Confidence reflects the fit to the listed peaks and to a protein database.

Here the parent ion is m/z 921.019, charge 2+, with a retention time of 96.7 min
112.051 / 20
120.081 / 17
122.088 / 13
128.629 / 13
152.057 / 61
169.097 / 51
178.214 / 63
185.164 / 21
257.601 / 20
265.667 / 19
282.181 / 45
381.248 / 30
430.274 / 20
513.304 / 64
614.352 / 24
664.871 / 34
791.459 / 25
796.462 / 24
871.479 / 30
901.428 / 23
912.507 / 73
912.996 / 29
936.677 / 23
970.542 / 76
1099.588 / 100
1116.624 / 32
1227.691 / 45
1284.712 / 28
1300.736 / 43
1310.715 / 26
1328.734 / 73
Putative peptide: [+42.0106]-AQFVRNLVEKTPALVN
Chance of being right: 90%
Calculated mass: 1840.0207 Da; Matched intensity: 65%; Bond coverage: 5 of 15; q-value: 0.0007; From protein: ATP synthase F(0) complex subunit g, mitochondrial (ATP5MG, O75964); Location: 2-17; Taxon: Homo sapiens; Residues whose order the peaks leave open: A1-L7, P12-N16
Identified fragments: 513.304 -> y5 | 614.352 -> y6 | 871.479 -> b7 | 970.542 -> b8 | 1099.588 -> b9 | 1227.691 -> b10 | 1328.734 -> b11 | 664.871 -> b11^2 | 791.459 -> y14-18^2 | 1310.715 -> b11-18 | 1300.736 -> a11 | 912.507 -> precursor-17^2 | 169.097 -> int(PA) | 282.181 -> int(PAL) | 381.248 -> int(PALV) | 120.081 -> imm(F)

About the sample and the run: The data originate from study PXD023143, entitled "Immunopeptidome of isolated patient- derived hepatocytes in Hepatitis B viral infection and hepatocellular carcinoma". Sample: Homo sapiens. Was there a digestion step? No, the peptides were measured without protease treatment. Which instrument and fragmentation? Orbitrap Fusion Lumos and HCD.